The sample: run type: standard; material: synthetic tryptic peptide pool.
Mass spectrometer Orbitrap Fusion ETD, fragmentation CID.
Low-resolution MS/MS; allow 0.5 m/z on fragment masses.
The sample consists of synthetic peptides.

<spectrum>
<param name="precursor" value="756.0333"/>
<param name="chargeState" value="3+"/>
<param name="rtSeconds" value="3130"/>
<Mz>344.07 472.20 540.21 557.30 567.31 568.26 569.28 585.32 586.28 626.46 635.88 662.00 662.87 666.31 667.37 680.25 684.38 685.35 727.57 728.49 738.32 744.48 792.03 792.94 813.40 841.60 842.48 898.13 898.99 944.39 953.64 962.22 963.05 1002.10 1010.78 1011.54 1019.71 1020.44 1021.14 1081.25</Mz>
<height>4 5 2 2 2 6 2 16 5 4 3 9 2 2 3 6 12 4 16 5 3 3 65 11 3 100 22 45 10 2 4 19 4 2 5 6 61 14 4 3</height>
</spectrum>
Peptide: DLDQLVEMANYYALSHQQK, probability 0.99
PTMs: none; Elemental formula: C99H152N26O33S; Theoretical neutral mass: 2265.0736 Da; Explained intensity: 77%; Bonds covered: 9 of 18; Order taken from the database: D1-L2, N10-S15, H16-K19
Annotated peaks: b3 344.07, b4 472.20, y4 540.21, b5-18 567.31, b5-17 568.26, b5 585.32, b5 13C 586.28, y10(2+) 626.46, y11(2+) 662.00, b6-18 666.31, b6-17 667.37, b6 684.38, b6 13C 685.35, y12(2+) 727.57, y13(2+) 792.03, b7 813.40, y14(2+) 841.60, y15(2+) 898.13, b8 944.39, y16(2+) 962.22, y17(2+) 1019.71